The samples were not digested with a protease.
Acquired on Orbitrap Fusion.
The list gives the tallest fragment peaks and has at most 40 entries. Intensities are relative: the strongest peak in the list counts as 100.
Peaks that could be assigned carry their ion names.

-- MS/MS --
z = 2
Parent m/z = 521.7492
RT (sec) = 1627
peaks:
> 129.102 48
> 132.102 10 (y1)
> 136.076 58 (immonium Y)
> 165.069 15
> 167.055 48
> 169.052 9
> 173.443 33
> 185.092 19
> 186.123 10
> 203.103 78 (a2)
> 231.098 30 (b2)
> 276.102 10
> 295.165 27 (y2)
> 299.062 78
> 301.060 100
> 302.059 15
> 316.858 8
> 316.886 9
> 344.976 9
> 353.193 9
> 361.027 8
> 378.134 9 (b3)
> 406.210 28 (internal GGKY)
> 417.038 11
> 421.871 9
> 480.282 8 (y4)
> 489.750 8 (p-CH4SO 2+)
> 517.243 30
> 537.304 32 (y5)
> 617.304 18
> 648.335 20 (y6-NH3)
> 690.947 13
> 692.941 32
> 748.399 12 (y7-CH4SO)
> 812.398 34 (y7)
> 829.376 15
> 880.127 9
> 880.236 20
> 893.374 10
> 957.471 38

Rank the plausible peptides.
TEM[Oxidation]QGGKYL
Conf.: very strong, 99%

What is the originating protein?
Protein ECT2 (ECT2, Q9H8V3), residues 293 to 301.

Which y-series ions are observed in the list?
y1, y2, y4, y5 and y7.

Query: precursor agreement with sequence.
Expected m/z 521.7473; deviation +3.6 ppm.